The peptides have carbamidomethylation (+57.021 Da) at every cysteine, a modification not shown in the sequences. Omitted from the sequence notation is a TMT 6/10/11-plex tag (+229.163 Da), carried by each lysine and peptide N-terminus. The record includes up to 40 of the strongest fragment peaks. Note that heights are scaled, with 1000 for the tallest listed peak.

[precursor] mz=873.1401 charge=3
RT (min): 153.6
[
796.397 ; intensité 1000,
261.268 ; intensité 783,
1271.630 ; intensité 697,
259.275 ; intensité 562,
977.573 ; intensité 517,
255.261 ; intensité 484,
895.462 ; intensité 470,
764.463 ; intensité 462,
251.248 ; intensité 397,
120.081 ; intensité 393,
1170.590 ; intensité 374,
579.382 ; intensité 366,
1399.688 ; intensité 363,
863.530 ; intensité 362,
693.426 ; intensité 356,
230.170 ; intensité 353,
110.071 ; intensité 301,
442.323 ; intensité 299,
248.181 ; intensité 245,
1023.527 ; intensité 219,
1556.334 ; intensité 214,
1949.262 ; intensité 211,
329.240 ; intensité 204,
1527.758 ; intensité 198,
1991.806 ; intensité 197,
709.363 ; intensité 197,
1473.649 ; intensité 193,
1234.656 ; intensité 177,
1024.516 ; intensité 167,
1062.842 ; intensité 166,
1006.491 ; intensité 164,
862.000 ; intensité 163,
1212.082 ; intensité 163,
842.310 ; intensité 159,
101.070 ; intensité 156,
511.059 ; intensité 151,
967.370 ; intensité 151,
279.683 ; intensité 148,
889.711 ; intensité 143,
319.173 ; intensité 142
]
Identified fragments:
101.070  immonium Q
110.071  immonium H
120.081  immonium F
230.170  tag ion
319.173  y3
329.240  b1
442.323  b2
579.382  b3
693.426  b4
709.363  y7
764.463  b5
796.397  y8
863.530  b6
895.462  y9
977.573  b7
1006.491  y10-NH3
1023.527  y10
1170.590  y11
1271.630  y12
1399.688  y13
1527.758  y14
Leading candidate: VLHNAVNLQQTFQVSGFSVSGR (confident, 99%)
Calculated mass: 2616.3975 Da
Mass error: +0.4 ppm
Matched intensity: 61%
Source protein: Uncharacterized protein (MGAL_10B001073, A0A8B6H6F6)
Residues: 379-400
Observed mass: 2616.398 Da
Order not shown by the fragments: G16-V19, S20-R22

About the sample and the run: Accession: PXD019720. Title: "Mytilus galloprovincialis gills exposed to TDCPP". Sample source (organism): Mytilus galloprovincialis. Conditions of this sample: run type: fraction series; material: gills; mixed conditions: control, solvent control (acetone) and TDCPP 10 µg/L at 7 and 28 days; extract: high pH reversed-phase peptide fraction; fraction: fraction 8. Proteins were digested with trypsin. The instrument was LTQ Orbitrap Elite.